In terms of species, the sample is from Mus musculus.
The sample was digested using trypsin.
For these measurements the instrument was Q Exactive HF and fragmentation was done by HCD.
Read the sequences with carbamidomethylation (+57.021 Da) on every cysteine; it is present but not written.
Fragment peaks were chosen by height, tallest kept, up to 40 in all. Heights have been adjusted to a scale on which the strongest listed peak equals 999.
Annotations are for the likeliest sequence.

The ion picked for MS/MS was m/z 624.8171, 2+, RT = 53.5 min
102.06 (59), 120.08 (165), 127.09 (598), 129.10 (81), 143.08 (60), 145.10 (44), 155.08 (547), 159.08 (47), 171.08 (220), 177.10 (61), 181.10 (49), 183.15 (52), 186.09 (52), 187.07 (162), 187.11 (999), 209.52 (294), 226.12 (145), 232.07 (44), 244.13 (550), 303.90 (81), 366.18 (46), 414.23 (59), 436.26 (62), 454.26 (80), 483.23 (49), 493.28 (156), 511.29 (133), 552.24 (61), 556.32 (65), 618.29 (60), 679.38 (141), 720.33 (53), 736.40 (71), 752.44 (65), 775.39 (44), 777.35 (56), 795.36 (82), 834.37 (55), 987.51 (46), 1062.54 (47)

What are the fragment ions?
mz,ion
102.06,imm E
127.09,int GP-CO
155.08,int GP
159.08,a2
187.07,b2
187.11,y2
226.12,y3-H2O
244.13,y3
436.26,int PAGPI
454.26,y5
493.28,int PAGPIG
511.29,y6
552.24,b7-H2O
679.38,y8
720.33,b9-H2O
736.40,y9
777.35,b10-H2O
795.36,b10
987.51,b12-H2O
1062.54,y13

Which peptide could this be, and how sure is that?
GETGPAGPAGPIGPA
Confidence: confident

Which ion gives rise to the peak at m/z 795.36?
The peak at m/z 795.36 is the ion b10, which here means the first 10 residues (GETGPAGPAG), charge 1+.

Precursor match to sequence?
m/z (calc) = 624.8146; error = +4.0 ppm.

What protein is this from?
Collagen alpha-1(I) chain (Col1a1, P11087), residues 1056 to 1070.

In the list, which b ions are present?
b2 and b10.